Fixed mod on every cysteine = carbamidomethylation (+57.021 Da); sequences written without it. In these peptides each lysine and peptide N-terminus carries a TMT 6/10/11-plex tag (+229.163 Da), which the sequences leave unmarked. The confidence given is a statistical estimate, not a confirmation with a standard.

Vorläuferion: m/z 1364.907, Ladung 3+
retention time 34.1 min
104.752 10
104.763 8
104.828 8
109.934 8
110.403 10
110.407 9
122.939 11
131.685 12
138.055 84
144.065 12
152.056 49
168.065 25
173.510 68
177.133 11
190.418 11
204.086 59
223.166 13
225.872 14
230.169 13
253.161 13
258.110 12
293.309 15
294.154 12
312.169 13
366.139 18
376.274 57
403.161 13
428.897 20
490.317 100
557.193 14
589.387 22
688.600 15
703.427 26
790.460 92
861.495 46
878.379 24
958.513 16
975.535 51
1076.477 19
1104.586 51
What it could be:
* M[Oxidation]QEDEFDQGNQEQEDNSNAEM[Oxidation]EEENASNVNK, good, 90%
Monoisotopic mass: 4091.7122 Da
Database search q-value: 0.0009
Protein: SPARC-like protein 1 (SPARCL1, Q14515)
Location: 256-286
Organism: Homo sapiens
Precursor neutral mass: 4091.699 Da
Order not fixed by the main ion series: M1-E5, F6-E23
Fragment ions: y1 (376.274), y2 (490.317), y3 (589.387), y4 (703.427), y5 (790.460), y6 (861.495), y7 (975.535), y8 (1104.586), b5 (878.379), y7-NH3 (958.513), b7-CH4SO (1076.477), internal QE (258.110), intact tag (230.169)

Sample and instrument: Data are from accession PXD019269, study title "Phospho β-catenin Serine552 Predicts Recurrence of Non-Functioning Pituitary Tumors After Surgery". The analysed material came from Homo sapiens. Phosphoproteomic comparison of non-functioning pituitary neuroendocrine tumours grouped as non-invasive/non-recurrent, invasive and recurrent, aiming to find phosphorylation markers of recurrence after surgery. Tumour lysates were pooled per subgroup, TMT 4-plex labelled, combined, fractionated into 12 fractions and each fraction run in duplicate. Experimental condition: material: pituitary tumour tissue; clinical group: non-functioning pituitary tumour; extract: TiO2 phosphopeptide enrichment; tmt channels: non-invasive/non-recurrent (126), invasive (127, 129), recurrent (130); fraction: bRPLC fraction 3. Cleavage enzyme: trypsin. Mass spectrometer LTQ Orbitrap, fragmentation HCD.